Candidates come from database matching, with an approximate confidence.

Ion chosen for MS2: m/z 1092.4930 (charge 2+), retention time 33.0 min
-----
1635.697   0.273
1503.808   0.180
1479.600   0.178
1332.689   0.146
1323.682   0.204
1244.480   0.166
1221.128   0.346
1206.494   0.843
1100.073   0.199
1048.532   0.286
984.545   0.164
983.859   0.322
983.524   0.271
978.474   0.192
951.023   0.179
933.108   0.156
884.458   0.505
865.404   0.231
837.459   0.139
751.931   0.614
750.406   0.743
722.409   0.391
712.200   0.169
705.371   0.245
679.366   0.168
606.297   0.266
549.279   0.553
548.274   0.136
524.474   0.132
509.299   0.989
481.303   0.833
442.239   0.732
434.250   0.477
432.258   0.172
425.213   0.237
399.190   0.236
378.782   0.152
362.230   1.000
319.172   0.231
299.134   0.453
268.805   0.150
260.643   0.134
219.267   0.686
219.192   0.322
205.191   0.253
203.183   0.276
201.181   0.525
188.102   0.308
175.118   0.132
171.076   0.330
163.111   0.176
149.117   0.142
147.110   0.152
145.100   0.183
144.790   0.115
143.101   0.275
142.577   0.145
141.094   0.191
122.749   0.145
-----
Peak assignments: y1 (175.118), y3 (319.172), y4 (432.258), b1 (434.250), b2 (549.279), b3 (606.297), b4 (705.371), b5 (865.404), b6 (978.474), y10 (1206.494), y12 (1479.600), y14 (1635.697)
Best match: (itraq8)-EDGVC(cam)IPC(cam)NC(cam)NEIGSR
Confidence in the match: very high, 99%
PTMs: an iTRAQ 8-plex tag on the N-terminus, carbamidomethylation on C5, carbamidomethylation on C8 and carbamidomethylation on C10
Molecular formula: C79[13C]7H142N27[15N]O32S3
Theoretical neutral mass: 2182.9712 Da
Protein match: Laminin subunit gamma-1 (C7M84_012048, A0A3R7NXU5)
Taxon: Penaeus vannamei
Residues the ladder does not order: P7-E12, G14-S15

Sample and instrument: organism=Penaeus vannamei. Sample details: material: hepatopancreas; treatment: white spot syndrome virus infection; time: 12 h post infection. Proteolytic enzyme: trypsin. Mass spectrometer used: Q Exactive HF.